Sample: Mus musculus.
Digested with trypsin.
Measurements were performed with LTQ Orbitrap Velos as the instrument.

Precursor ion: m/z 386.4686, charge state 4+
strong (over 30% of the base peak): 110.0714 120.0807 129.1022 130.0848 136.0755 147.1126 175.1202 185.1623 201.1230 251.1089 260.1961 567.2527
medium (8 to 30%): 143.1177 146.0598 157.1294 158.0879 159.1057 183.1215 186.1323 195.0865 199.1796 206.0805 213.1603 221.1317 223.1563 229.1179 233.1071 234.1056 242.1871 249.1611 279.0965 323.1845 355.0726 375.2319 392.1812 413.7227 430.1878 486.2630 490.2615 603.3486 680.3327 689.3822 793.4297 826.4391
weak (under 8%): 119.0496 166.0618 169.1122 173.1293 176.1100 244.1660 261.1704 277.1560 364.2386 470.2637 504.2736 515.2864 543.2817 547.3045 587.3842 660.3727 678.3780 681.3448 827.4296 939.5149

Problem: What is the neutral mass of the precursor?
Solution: 1541.845 Da, calculated as (m/z − 1.00728) × 4.

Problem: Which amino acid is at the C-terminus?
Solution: K, lysine.

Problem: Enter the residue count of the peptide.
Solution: Peptide length = 13 residues.

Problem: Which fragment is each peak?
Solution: 147.1126 -> y1; 260.1961 -> y2; 689.3822 -> y6; 826.4391 -> y7; 413.7227 -> y7++; 939.5149 -> y8; 470.2637 -> y8++; 213.1603 -> b2; 129.1022 -> y1-H2O; 130.0848 -> y1-NH3; 242.1871 -> y2-H2O; 185.1623 -> a2; 323.1845 -> int(HGK); 392.1812 -> int(IDY); 110.0714 -> H immonium; 136.0755 -> Y immonium

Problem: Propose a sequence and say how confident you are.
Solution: VIDYILHGKEDIK (secure)

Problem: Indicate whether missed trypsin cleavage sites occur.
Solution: 1; cleavage was missed after K9.

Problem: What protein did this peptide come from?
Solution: Rod cGMP-specific 3',5'-cyclic phosphodiesterase subunit alpha (Pde6a, P27664), residues 318 to 330 (shared; other genes: 1).